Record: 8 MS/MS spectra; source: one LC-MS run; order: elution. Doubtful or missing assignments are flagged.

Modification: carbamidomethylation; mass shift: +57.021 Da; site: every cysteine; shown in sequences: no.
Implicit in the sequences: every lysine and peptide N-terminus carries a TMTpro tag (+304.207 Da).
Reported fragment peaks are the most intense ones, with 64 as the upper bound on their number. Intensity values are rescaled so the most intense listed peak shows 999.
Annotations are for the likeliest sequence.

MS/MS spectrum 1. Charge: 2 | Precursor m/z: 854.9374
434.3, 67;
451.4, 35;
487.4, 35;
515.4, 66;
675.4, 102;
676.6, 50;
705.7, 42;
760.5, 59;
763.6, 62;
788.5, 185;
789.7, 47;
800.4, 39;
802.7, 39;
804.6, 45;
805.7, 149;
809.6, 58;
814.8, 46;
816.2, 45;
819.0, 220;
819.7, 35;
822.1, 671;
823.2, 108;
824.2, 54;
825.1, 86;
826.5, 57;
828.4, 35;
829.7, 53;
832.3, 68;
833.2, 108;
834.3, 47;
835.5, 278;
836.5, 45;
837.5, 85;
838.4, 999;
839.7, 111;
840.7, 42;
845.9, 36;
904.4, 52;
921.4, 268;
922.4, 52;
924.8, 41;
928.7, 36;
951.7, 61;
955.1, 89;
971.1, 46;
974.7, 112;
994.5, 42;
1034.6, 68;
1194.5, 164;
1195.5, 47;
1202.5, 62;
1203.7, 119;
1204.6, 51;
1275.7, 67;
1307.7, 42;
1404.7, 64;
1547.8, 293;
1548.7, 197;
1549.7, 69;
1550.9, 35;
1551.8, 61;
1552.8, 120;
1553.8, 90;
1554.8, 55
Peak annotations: 434.3 y4 | 921.4 y8 | 1034.6 y9 | 1194.5 y10 | 1307.7 y11 | 515.4 b2 | 675.4 b3 | 788.5 b4 | 1275.7 b8 | 904.4 y8-NH3 | 487.4 a2 | 760.5 a4 | 789.7 b4 13C | 922.4 y8 13C | 1195.5 y10 13C
Potential peptides:
#1 PICLPCTEGTTR (fairly high, 90%)
PTMs: only the fixed ones
Chemical formula: C65[13C]7H122N18[15N]2O23S2
Precursor mass error: -0.4 ppm
Residues whose order the peaks leave open: P5-E8, G9-R12

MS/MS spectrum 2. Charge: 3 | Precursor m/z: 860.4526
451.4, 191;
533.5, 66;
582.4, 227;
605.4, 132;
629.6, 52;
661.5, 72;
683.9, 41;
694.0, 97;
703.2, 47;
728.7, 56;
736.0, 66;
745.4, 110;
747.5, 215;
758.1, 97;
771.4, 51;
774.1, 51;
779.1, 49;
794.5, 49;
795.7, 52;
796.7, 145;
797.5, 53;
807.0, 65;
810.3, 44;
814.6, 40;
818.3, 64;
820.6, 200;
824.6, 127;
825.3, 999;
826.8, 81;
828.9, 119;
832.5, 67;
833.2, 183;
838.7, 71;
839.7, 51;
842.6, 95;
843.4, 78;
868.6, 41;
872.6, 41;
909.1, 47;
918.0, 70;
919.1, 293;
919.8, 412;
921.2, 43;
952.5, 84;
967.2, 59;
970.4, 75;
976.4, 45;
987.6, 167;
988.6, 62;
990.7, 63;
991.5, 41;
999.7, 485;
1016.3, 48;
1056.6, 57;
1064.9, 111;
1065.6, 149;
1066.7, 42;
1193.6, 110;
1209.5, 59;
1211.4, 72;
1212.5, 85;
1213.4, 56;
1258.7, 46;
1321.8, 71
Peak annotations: 451.4 y1 | 582.4 y2 | 745.4 y3 | 987.6 y5 | 1258.7 y8 | 694.0 y9++ | 758.1 y10++ | 814.6 y11++ | 605.4 b3 | 952.5 b6 | 1065.6 b7 | 1193.6 b8 | 1321.8 b9 | 661.5 b9++ | 747.5 b11++ | 796.7 b12++ | 918.0 b14++ | 999.7 b15++ | 1064.9 b16++ | 842.6 y4-NH3 | 771.4 b5-H2O | 988.6 y5 13C | 1066.7 b7 13C
Potential peptides:
#1 TQAPSYLQQN(deam)GVQNYMK (fairly high, 95%)
PTMs: deamidation on N10
Chemical formula: C101[13C]14H181N25[15N]4O35S
Precursor mass error: +0.5 ppm
Residues whose order the peaks leave open: T1-A3, P4-Y6, N10-G11, Q13-N14

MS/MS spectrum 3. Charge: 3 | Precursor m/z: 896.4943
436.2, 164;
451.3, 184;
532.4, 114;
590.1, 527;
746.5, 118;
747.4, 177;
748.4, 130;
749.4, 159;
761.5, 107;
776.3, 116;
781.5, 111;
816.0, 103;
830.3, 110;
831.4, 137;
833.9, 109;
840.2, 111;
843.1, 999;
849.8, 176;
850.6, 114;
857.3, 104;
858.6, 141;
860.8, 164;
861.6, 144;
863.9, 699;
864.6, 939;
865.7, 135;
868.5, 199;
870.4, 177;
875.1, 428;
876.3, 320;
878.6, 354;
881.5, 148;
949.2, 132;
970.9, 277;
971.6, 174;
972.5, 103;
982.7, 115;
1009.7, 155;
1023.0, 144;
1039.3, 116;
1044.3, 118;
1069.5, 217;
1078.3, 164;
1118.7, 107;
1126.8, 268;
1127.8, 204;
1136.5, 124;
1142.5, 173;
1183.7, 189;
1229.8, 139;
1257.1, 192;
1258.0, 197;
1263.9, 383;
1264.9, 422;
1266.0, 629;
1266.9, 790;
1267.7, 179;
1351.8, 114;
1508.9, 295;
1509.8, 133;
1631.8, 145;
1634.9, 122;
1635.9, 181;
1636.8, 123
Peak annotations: 436.2 y3 | 747.4 y6 | 1351.8 y9 | 849.8 y12++ | 532.4 b2 | 761.5 b5 | 1136.5 b8 | 1508.9 b12 | 1126.8 b16++ | 1183.7 b17++ | 1257.1 b18++ | 1069.5 b15++ or y17-H2O++ | 1509.8 b12 13C
Potential peptides:
#1 QVGATVEFTVGDKPVN(deam)NFR (fairly high, 90%)
PTMs: deamidation on N16
Chemical formula: C108[13C]14H193N27[15N]4O36
Precursor mass error: +1.3 ppm
Residues whose order the peaks leave open: Q1-V2, G3-T5, V6-E7, T9-V10, G11-D12, P14-N16

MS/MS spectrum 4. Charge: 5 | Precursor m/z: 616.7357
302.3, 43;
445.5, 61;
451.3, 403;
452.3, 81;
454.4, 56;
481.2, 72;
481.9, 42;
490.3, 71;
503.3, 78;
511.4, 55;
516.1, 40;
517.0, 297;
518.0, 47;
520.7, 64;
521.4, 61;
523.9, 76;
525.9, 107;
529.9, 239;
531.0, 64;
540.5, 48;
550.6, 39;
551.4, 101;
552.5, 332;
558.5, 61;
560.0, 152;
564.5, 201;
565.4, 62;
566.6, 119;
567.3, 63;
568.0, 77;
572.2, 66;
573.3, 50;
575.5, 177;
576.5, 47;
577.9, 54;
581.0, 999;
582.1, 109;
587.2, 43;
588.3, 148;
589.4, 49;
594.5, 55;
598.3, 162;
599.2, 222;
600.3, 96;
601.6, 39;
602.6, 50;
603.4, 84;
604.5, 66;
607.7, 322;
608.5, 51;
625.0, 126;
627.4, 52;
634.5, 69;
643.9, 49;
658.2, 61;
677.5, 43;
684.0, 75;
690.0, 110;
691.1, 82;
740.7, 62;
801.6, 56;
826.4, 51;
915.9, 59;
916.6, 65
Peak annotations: 451.3 y1 | 564.5 y2 | 677.5 y3 | 690.0 y10++ | 490.3 b2 | 603.4 b3 | 525.9 b7++ | 575.5 a3 or b8++ | 452.3 y1 13C | 565.4 y2 13C
Potential peptides:
#1 NAIDDGCVVPGAGAVEVAMAEALIK picked at isotope +1 (fairly high, 90%)
PTMs: only the fixed ones
Chemical formula: C121[13C]14H226N30[15N]4O42S2
Residues whose order the peaks leave open: N1-A2, D4-C7, V8-V15, E16-A22

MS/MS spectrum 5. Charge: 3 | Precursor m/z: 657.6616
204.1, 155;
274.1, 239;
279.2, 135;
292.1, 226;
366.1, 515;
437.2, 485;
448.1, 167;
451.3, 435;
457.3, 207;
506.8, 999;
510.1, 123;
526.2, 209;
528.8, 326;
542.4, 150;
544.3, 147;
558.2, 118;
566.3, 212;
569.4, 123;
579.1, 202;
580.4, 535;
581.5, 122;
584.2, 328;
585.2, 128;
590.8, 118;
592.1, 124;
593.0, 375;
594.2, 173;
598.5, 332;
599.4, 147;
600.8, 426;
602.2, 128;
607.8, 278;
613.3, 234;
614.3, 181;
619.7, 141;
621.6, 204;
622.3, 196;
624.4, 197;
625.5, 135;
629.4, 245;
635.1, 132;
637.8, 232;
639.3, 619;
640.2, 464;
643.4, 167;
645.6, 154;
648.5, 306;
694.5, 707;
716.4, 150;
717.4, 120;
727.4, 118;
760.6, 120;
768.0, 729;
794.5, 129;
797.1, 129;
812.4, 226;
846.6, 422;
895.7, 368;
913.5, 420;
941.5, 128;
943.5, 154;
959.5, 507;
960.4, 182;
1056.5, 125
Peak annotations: 437.2 y4 | 584.2 y5 | 812.4 y7 | 959.5 y8 | 624.4 b3 | 913.5 b6 | 506.8 b7++ | 580.4 b8++ | 637.8 b9++ | 694.5 b10++ | 768.0 b11++ | 895.7 b14++ | 566.3 y5-H2O | 585.2 y5 13C | 960.4 y8 13C
Potential peptides:
#1 GVYSSDVFDIFPGTY (fairly high, 90%)
PTMs: only the fixed ones
Chemical formula: C87[13C]7H132N16[15N]2O28
Precursor mass error: -0.2 ppm
Peptide ends: one end was not made by the enzyme
Residues whose order the peaks leave open: G1-Y3, S4-D6, P12-T14

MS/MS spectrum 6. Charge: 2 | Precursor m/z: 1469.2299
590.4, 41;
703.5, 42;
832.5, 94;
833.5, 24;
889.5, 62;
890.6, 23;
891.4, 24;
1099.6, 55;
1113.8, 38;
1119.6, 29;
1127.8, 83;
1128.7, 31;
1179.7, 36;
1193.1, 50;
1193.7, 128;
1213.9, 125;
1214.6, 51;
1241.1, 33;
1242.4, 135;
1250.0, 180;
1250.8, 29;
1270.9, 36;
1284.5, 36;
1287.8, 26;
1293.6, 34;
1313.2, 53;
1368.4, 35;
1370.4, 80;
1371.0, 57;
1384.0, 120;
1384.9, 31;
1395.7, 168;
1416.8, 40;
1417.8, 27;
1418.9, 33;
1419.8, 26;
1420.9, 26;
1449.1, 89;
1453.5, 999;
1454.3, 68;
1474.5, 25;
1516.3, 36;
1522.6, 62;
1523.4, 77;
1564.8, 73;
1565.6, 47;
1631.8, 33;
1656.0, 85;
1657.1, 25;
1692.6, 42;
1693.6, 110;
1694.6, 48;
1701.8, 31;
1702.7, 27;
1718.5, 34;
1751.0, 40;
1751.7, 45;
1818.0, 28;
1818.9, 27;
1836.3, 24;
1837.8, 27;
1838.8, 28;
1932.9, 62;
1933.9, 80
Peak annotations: 891.4 y8 | 1119.6 y10 | 1751.0 y15 | 1837.8 y16 | 590.4 b3 | 703.5 b4 | 832.5 b5 | 889.5 b6 | 1099.6 b8 | 1287.8 b10 | 1416.8 b11 | 1818.0 b14 | 1127.8 b18++ | 1250.0 b20++ | 1395.7 b23++ | 833.5 b5 13C | 890.6 b6 13C | 1417.8 b11 13C | 1818.9 b14 13C | 1838.8 y16 13C
Potential peptides:
#1 GVEIEGPLSTETNWDIAHMISGFE picked at isotope +1 (fairly high, 90%)
PTMs: only the fixed ones
Chemical formula: C124[13C]7H199N29[15N]2O43S
Residues whose order the peaks leave open: G1-E3, P7-L8, T12-W14, D15-I16, A17-H18, M19-I20, S21-F23

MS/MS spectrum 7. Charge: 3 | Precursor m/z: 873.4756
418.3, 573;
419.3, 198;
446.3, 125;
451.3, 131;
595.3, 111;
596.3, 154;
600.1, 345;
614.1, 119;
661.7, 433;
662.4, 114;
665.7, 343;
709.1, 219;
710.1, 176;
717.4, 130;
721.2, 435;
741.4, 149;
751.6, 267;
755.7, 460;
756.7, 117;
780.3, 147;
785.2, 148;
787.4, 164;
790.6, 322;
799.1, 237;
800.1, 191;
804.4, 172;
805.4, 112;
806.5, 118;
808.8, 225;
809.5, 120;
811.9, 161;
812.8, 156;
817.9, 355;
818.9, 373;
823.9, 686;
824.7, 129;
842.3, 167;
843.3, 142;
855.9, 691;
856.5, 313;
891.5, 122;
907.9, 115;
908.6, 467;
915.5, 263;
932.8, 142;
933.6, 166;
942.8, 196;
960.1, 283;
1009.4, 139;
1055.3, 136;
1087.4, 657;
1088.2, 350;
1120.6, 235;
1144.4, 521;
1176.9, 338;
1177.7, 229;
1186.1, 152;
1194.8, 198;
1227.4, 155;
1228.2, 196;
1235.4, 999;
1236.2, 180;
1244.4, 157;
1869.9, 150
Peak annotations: 446.3 y4 | 717.4 y7 | 804.4 y8 | 891.5 y9 | 418.3 b1 | 915.5 b6 | 721.2 b11++ | 907.9 b15++ | 1009.4 b17++ | 1087.4 b19++ | 787.4 y8-NH3 | 755.7 b12-H2O++ | 799.1 b13-H2O++ | 855.9 b14-H2O++ | 419.3 b1 13C | 805.4 y8 13C
Potential peptides:
#1 IPADVDPLTITSSLSSDGVLTVN (fairly high, 90%)
PTMs: only the fixed ones
Chemical formula: C108[13C]7H193N25[15N]2O41
Precursor mass error: +1.0 ppm
Peptide ends: one end was not made by the enzyme
Residues whose order the peaks leave open: P2-D6, P7-T11, S12-L14, G18-V19, L20-N23

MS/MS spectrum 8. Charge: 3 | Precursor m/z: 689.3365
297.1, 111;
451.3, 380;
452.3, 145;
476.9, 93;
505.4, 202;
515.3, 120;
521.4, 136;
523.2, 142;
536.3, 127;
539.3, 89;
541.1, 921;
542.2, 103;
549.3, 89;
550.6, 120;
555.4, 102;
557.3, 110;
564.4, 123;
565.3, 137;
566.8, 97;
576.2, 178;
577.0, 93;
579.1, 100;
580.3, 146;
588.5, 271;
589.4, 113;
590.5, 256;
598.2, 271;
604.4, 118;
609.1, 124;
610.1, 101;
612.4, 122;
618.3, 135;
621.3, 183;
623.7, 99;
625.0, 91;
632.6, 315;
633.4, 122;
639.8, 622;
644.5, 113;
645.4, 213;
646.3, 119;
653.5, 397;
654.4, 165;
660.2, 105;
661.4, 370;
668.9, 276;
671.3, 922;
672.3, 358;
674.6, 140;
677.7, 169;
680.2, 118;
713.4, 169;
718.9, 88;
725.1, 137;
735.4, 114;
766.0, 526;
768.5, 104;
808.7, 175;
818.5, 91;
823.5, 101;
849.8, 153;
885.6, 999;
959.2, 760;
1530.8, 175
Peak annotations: 297.1 y2 | 536.3 y5 | 823.5 b4 | 579.1 b7++ | 1530.8 b10 | 766.0 b10++ | 885.6 b13++ | 959.2 b14++
Potential peptides:
#1 EYIIEGFENMPAAFM (low, 60%)

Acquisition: The biological source of the sample is Homo sapiens. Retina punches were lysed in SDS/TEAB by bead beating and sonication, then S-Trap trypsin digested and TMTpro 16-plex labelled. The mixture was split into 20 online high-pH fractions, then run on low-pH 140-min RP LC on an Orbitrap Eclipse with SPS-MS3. Experimental condition: material: retina (macular punch inferior to fovea); mixed in multiplex: post-mortem interval 12 h and 18 h, 7 donors; fraction: high pH fraction 27% acetonitrile. Digestion protease: trypsin. Instrument and fragmentation method: Orbitrap Eclipse, CID. Fragment masses are of low resolution, good to about 0.5 m/z.